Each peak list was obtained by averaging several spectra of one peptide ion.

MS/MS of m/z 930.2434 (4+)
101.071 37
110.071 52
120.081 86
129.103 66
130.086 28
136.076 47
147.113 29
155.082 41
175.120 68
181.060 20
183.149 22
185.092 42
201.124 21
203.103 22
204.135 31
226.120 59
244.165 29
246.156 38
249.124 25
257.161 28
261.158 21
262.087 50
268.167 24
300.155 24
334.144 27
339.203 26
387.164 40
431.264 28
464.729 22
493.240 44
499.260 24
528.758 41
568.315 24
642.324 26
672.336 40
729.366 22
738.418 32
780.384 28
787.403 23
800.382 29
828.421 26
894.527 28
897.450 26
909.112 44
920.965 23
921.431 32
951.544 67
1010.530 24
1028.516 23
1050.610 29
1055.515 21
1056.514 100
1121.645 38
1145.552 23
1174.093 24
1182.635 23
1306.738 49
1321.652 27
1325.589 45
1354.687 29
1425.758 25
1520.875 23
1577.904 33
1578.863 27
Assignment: DRN[Deamidated]TAIGAGAGALGGAVLTDGSTLGTLGGAAVGGVIGHQVGK (confidence 99%)
Mods: deamidation on N3; Theoretical neutral mass: 3716.9446 Da; Cleavages seen: 21 of 41; Protein: Osmotically-inducible lipoprotein B (osmB, P0ADA7); Location: 31-72; Residues the ladder does not order: D1-N3, T4-I6, G9-A10, L13-G15, V17-L24, T26-L27, G28-A30, G34-V35, I36-G37, Q39-V40
Peaks accounted for:
101.071 37 (immonium Q)
110.071 52 (immonium H)
120.081 86 (unknown)
129.103 66 (y1-H2O+)
130.086 28 (y1-NH3+)
136.076 47 (unknown)
147.113 29 (y1+)
155.082 41 (unknown)
175.120 68 (unknown)
181.060 20 (unknown)
183.149 22 (unknown)
185.092 42 (unknown)
201.124 21 (unknown)
203.103 22 (unknown)
204.135 31 (y2+)
226.120 59 (unknown)
244.165 29 (unknown)
246.156 38 (unknown)
249.124 25 (unknown)
257.161 28 (unknown)
261.158 21 (unknown)
262.087 50 (unknown)
268.167 24 (unknown)
300.155 24 (unknown)
334.144 27 (unknown)
339.203 26 (unknown)
387.164 40 (b3+)
431.264 28 (y4+)
464.729 22 (b10++)
493.240 44 (b11++)
499.260 24 (unknown)
528.758 41 (b12++)
568.315 24 (y5+)
642.324 26 (b15++)
672.336 40 (b6+)
729.366 22 (b7+)
738.418 32 (y7+)
780.384 28 (unknown)
787.403 23 (unknown)
800.382 29 (b8+)
828.421 26 (unknown)
894.527 28 (y9+)
897.450 26 (unknown)
909.112 44 (unknown)
920.965 23 (unknown)
921.431 32 (unknown)
951.544 67 (y10+)
1010.530 24 (unknown)
1028.516 23 (a12+)
1050.610 29 (y11+)
1055.515 21 (unknown)
1056.514 100 (b12+)
1121.645 38 (y12+)
1145.552 23 (unknown)
1174.093 24 (unknown)
1182.635 23 (y26++)
1306.738 49 (y15+)
1321.652 27 (unknown)
1325.589 45 (unknown)
1354.687 29 (b16+)
1425.758 25 (unknown)
1520.875 23 (y17+)
1577.904 33 (y18+)
1578.863 27 (unknown)

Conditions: The sample originates from Escherichia coli. MS2 fragmentation method: HCD.